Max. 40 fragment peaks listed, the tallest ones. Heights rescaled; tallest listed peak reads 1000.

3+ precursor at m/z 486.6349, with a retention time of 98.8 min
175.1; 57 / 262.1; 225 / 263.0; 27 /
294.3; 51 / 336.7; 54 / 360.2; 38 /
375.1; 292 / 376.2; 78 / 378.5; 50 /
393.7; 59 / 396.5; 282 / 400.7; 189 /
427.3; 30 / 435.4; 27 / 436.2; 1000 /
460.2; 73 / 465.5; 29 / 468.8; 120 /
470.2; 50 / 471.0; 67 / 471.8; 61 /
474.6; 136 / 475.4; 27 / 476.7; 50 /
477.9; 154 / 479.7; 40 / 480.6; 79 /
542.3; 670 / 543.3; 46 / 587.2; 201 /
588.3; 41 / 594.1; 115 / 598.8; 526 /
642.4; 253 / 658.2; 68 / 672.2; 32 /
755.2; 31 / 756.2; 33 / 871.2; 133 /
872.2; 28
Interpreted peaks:
175.1	y1
262.1	y2
375.1	y3
587.2	y5
294.3	y5²⁺
658.2	y6
393.7	y7²⁺
672.2	b4
400.7	b5²⁺
871.2	b6
436.2	b6²⁺
542.3	b8²⁺
598.8	b9²⁺
642.4	b10²⁺
470.2	y4-H2O
480.6	p-H2O³⁺
376.2	y3 iso1
588.3	y5 iso1
872.2	b6 iso1
Shortlist:
* [TMT6plex]-LTVEQAVLLSR (prob. 0.99)
PTMs: a TMT 6/10/11-plex tag on the N-terminus
Bond coverage: 6 of 10
From protein: ATP synthase mitochondrial F1 complex assembly factor 2 (Atpaf2, Q91YY4)
Neutral mass: 1456.883 Da

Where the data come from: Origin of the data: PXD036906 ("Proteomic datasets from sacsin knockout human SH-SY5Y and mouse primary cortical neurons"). Sample source (organism): Mus musculus. Digestion was done with trypsin. Which fragmentation method? CID. Fragments were measured at unit resolution, so match them within 0.5 m/z.